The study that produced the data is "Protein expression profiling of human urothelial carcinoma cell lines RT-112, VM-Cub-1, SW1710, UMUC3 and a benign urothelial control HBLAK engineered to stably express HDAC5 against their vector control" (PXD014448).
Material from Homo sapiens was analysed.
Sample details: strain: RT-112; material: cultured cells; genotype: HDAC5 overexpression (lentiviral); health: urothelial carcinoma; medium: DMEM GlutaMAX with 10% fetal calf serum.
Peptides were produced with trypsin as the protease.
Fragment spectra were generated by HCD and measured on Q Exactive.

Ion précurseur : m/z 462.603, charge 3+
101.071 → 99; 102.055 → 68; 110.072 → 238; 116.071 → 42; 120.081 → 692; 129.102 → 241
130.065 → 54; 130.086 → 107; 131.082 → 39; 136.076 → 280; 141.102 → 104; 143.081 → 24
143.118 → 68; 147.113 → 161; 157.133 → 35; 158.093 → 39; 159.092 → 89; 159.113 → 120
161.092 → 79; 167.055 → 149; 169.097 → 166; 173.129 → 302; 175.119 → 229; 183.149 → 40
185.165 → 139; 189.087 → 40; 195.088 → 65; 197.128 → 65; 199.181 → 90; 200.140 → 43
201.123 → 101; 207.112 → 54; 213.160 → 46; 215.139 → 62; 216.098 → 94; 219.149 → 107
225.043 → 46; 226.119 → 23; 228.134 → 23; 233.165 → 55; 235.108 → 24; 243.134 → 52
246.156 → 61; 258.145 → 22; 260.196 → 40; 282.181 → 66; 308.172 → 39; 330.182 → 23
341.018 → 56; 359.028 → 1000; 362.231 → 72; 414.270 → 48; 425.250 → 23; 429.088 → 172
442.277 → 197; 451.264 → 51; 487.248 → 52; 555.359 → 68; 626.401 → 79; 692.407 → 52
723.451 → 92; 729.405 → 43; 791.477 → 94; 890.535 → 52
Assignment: TSIGHVVQLLYR 99%
Chemical formula: C63H104N18O17 | Theoretical neutral mass: 1384.7827 Da | Bond coverage: 6 of 11 | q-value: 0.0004 | Neutral mass: 1384.787 Da
Fragment assignments: y1 at 175.119, y3 at 451.264, y5 at 692.407, y6 at 791.477, y7 at 890.535, b2 at 189.087, y1-NH3 at 158.093, a2 at 161.092, imm(Q) at 101.071, imm(H) at 110.072, imm(Y) at 136.076